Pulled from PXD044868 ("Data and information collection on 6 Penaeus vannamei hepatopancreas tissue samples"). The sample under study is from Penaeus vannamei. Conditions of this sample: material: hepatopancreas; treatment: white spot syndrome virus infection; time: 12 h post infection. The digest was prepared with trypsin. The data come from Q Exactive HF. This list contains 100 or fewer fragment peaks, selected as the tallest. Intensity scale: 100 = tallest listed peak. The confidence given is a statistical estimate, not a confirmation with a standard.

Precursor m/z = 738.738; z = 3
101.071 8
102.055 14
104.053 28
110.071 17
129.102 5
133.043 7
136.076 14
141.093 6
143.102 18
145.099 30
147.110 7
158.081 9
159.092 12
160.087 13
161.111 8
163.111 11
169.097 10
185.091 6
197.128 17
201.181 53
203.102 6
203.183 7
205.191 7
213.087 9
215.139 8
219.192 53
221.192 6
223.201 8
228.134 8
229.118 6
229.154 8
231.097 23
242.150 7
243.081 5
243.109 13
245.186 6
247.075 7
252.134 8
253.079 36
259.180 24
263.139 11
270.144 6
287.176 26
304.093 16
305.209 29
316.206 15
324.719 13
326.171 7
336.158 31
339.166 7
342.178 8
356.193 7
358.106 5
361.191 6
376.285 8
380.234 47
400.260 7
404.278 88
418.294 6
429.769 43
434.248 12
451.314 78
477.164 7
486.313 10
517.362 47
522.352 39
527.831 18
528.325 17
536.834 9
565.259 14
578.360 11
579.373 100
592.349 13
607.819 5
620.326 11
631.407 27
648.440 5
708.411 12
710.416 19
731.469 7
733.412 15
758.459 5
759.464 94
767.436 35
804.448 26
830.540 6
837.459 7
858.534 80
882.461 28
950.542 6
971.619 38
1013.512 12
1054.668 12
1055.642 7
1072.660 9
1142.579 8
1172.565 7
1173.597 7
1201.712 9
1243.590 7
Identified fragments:
451.31  y1
522.35  y2
579.37  y3
710.42  y4
767.44  y5
882.46  y6
1013.51  y7
1243.59  y9
404.28  b1
517.36  b2
631.41  b3
759.46  b4
858.53  b5
971.62  b6
1072.66  b7
1201.71  b8
1055.64  b7-NH3
376.29  a1
731.47  a4
830.54  a5
197.13  int LT-H2O
203.10  int TE-CO
213.09  int TE-H2O
215.14  int LT
228.13  int IN
231.10  int TE
243.11  int NQ
247.08  int MD
304.09  int MDG
342.18  int NQV
356.19  int INQ
477.16  int TEMD
101.07  imm Q
102.06  imm E
104.05  imm M
305.21  cleaved tag
Top candidate: (itraq8)-VINQVLTEMDGMGAK(itraq8)
Match confidence: confident, 99%
Modified residues: an iTRAQ 8-plex tag on the N-terminus and an iTRAQ 8-plex tag on K15 | Formula: C81[13C]14H164N24[15N]2O29S2 | Monoisotopic mass: 2213.2009 Da | Share of listed intensity explained: 52% | Taxon: Penaeus vannamei | Order taken from the database: none